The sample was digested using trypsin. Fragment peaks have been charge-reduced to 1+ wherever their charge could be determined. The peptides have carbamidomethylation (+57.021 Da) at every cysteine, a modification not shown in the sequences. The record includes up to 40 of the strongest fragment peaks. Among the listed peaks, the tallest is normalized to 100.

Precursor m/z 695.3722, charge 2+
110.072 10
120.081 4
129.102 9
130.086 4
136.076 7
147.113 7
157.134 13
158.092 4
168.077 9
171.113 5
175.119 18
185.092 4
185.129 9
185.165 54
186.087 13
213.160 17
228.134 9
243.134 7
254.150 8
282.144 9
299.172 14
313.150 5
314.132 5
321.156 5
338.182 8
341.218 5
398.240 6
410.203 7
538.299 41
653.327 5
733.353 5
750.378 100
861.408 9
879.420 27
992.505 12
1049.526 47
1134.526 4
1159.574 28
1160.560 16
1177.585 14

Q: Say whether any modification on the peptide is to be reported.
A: The answer is no.

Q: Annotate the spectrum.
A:
mz,ion
136.076,Imm-Y
158.092,y1-NH3
171.113,internal-GL
175.119,y1
185.165,a2
186.087,internal-QG
213.160,b2
228.134,internal-VQ
243.134,internal-LE
299.172,internal-QGL
314.132,internal-PDT
321.156,y2-NH3
338.182,y2
341.218,b3
398.240,b4
538.299,y4
653.327,y5
733.353,y6-NH3
750.378,y6
861.408,y7-H2O
879.420,y7
992.505,y8
1049.526,y9
1159.574,y10-H2O
1160.560,y10-NH3
1177.585,y10

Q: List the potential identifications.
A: LVQGLEPDTVYR
Estimated confidence: high